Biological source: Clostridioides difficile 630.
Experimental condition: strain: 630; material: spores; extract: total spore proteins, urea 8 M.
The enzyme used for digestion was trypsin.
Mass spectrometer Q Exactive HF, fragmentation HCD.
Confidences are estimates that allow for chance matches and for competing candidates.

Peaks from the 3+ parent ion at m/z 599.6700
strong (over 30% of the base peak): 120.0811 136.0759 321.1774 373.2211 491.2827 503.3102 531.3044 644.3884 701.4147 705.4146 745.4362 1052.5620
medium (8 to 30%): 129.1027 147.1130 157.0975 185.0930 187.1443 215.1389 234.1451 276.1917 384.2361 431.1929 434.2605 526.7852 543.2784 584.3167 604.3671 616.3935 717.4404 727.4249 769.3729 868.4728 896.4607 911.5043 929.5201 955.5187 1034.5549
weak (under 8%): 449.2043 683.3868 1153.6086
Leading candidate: RLNFITPSYTIGISSK, 99%
PTMs: none
Chemical formula: C82H133N21O24
Error: +2.7 ppm
Matched intensity: 88%
Bonds covered: 13 of 15
Source protein: Aminotransferase (aspC, Q18CJ7)
Protein's organism: Clostridioides difficile
Neutral mass: 1795.988 Da
Order not fixed by the main ion series: R1-N3
Peak annotations: 147.1130 [y1]; 234.1451 [y2]; 321.1774 [y3]; 434.2605 [y4]; 491.2827 [y5]; 604.3671 [y6]; 705.4146 [y7]; 868.4728 [y8]; 955.5187 [y9]; 1052.5620 [y10]; 526.7852 [y10++]; 1153.6086 [y11]; 384.2361 [b3]; 531.3044 [b4]; 644.3884 [b5]; 745.4362 [b6]; 373.2211 [b6++]; 929.5201 [b8]; 129.1027 [y1-H2O]; 1034.5549 [y10-H2O]; 727.4249 [b6-H2O]; 911.5043 [b8-H2O]; 503.3102 [a4]; 616.3935 [a5]; 717.4404 [a6]; 157.0975 [internal-PS-CO]; 185.0930 [internal-PS]; 187.1443 [internal-IT-CO]; 215.1389 [internal-IT]; 449.2043 [internal-TPSY]; 120.0811 [immonium F]; 136.0759 [immonium Y]